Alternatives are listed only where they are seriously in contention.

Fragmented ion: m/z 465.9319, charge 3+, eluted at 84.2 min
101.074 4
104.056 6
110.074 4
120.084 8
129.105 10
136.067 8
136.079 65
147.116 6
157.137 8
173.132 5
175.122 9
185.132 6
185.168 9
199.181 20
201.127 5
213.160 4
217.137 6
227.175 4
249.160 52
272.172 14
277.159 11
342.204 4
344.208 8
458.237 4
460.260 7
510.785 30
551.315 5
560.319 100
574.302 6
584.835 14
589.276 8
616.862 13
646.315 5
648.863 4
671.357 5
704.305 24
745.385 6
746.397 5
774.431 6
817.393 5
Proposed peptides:
#1 YIVTQYSLRPR	high, 99%
Modified residues: none
Error: +4.9 ppm
Share of listed intensity explained: 60%
From protein: Delta(14)-sterol reductase LBR (Lbr, Q3U9G9)
Species: Mus musculus
Measured neutral mass: 1394.774 Da
Peak assignments:
Imm-Y 136.08
y1 175.12
IV internal 213.16
a2 249.16
y2 272.17
b2 277.16
y7(2+) 460.26
y8(2+) 510.79
y9-H2O(2+) 551.32
y9(2+) 560.32
y10(2+) 616.86
y6-NH3 774.43

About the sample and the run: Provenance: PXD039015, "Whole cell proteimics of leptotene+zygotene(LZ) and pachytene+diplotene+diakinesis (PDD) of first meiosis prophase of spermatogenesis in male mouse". Species sampled: Mus musculus. Cleavage enzyme: trypsin. Precursors were fragmented using HCD; instrument: Q Exactive Plus.